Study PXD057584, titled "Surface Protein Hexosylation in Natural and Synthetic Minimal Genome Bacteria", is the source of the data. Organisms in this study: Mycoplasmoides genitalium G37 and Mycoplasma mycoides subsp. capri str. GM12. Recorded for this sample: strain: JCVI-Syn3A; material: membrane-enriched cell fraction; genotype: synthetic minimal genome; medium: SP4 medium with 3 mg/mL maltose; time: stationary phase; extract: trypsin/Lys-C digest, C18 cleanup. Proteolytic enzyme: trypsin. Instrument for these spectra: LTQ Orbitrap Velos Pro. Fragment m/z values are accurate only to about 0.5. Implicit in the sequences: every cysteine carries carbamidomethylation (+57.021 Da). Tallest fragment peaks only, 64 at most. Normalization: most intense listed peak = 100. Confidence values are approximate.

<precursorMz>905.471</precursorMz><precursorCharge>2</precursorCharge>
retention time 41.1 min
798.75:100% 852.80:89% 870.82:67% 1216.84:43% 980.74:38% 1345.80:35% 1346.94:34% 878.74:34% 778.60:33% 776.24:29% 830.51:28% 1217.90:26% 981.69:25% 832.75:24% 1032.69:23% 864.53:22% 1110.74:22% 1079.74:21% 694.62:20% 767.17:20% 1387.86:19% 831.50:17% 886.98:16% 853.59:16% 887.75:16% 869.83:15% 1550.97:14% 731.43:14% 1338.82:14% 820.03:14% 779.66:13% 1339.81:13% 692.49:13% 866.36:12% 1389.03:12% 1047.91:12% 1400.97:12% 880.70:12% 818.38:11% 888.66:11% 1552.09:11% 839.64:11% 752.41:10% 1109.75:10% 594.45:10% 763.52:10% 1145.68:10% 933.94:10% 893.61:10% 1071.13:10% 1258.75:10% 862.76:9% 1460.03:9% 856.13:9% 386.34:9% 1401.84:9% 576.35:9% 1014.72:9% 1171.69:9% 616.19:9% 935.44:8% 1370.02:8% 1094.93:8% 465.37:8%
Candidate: VDHIEHVSDLLEYLK [99%]
Modified residues: none
Elemental formula: C82H128N20O26
Explained intensity: 50%
Bond coverage: 13 of 14
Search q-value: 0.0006
Source protein: thioredoxin-dependent peroxiredoxin (TS59_0054, A0AAE2EJN1)
Protein positions: 132-146
Termini: one end was not made by the enzyme
Order not fixed by the main ion series: H3-I4
Labelled peaks:
m/z 778.60: y6
m/z 893.61: y7
m/z 980.74: y8
m/z 1079.74: y9
m/z 1216.84: y10
m/z 1345.80: y11
m/z 798.75: y13^2
m/z 856.13: y14^2
m/z 465.37: b4
m/z 594.45: b5
m/z 731.43: b6
m/z 830.51: b7
m/z 1032.69: b9
m/z 1145.68: b10
m/z 1258.75: b11
m/z 1387.86: b12
m/z 694.62: b12^2
m/z 1550.97: b13
m/z 832.75: b14^2
m/z 576.35: b5-H2O
m/z 779.66: y6+i
m/z 831.50: b7+i
m/z 981.69: y8+i
m/z 1217.90: y10+i
m/z 1346.94: y11+i
m/z 1389.03: b12+i
m/z 1552.09: b13+i